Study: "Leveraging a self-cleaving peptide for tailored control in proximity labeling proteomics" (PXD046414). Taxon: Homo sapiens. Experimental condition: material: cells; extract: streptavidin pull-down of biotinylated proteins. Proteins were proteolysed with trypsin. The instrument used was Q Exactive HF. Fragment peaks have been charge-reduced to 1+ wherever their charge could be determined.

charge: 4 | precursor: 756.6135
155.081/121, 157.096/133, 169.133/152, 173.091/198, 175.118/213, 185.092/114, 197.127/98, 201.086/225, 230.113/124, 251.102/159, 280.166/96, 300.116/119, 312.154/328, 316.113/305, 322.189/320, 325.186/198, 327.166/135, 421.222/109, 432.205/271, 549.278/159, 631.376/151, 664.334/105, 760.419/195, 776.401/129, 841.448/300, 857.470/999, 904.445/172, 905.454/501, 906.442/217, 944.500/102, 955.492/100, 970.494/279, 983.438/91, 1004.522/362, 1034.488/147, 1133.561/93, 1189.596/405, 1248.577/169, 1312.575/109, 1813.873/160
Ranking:
1) SDPVDPDKEPEKEDVSASGPSPEATQLAK (prob. 60%)
Identified fragments:
| m/z | ion |
|---|---|
| 300.116 | b3 |
| 631.376 | y6 |
| 760.419 | y7 |
| 857.470 | y8 |
| 944.500 | y9 |
| 983.438 | b9 |